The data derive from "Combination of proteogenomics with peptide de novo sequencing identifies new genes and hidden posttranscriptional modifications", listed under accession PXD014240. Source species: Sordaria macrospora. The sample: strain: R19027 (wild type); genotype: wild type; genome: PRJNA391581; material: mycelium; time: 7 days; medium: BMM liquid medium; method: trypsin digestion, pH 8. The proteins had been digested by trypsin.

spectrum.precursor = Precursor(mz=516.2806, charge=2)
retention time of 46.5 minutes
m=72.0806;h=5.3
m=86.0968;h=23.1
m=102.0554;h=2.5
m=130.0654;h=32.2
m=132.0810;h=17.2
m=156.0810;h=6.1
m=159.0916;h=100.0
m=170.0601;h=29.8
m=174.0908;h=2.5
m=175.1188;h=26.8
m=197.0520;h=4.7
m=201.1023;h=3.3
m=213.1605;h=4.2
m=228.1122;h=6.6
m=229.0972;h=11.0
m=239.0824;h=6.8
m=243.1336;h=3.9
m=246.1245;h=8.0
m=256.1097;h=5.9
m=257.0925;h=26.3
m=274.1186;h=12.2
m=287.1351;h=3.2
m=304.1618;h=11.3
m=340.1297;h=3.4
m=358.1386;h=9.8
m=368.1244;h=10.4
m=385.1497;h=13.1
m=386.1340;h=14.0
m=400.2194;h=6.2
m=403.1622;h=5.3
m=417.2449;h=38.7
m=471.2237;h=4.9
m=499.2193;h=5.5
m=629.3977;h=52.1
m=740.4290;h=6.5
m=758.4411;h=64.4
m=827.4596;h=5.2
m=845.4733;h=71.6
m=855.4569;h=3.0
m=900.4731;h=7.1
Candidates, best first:
  WSEIVLER | 0.99
Modified residues: none
Calculated monoisotopic mass: 1030.5447 Da
Mass error: +1.8 ppm
Backbone bonds with an ion: 6 of 7
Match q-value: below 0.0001
From protein: Uncharacterized protein (SMACR_05521, A0A8S8ZW50)
Protein positions: 249-256
Neutral mass: 1030.547 Da
Stretches of unproven order: I4-V5
Interpreted peaks: 159.0916 = imm(W) | 845.4733 = y7 | 758.4411 = y6 | 629.3977 = y5 | 417.2449 = y3 | 175.1188 = y1 | 86.0968 = imm(L/I) | 385.1497 = b3-H2O | 274.1186 = b2 | 304.1618 = y2 | 246.1245 = a2 | 740.4290 = y6-H2O | 400.2194 = y3-NH3 | 256.1097 = b2-H2O | 72.0806 = imm(V) | 403.1622 = b3 | 827.4596 = y7-H2O | 213.1605 = int IV | 243.1336 = int EI | 287.1351 = y2-NH3 | 102.0554 = imm(E)